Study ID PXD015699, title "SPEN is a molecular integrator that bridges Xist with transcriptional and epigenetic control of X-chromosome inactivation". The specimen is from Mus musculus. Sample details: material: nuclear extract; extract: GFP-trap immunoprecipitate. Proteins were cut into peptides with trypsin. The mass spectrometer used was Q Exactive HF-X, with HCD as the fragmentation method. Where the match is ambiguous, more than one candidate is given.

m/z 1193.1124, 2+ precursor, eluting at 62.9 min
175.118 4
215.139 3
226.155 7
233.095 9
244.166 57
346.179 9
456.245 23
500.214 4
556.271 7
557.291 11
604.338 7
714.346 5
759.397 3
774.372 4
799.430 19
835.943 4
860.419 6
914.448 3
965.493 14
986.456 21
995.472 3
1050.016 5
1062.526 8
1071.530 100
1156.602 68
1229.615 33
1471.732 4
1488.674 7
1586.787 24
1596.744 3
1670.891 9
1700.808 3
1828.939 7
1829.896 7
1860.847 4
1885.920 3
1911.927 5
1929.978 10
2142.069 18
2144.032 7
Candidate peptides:
  TMIISPERLDPFADGGKTPDPK (0.90)
Modified residues: none
Formula: C105H169N27O34S
Theoretical neutral mass: 2384.2046 Da
Explained intensity: 77%
Cleavages seen: 8 of 21
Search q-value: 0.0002
Species: Mus musculus
Order not shown by the fragments: T1-M2, I4-D10, P11-A13, G15-K17, P19-D20, P21-K22
Ion assignments: 226.155 is y2-H2O; 233.095 is b2; 244.166 is y2; 346.179 is b3; 456.245 is y4; 557.291 is y5; 799.430 is y8; 914.448 is y9; 965.493 is b18^2; 1062.526 is b20-H2O^2; 1071.530 is b20^2; 1156.602 is b10; 1229.615 is y12; 1586.787 is b14; 1828.939 is b17; 1929.978 is b18; 2142.069 is b20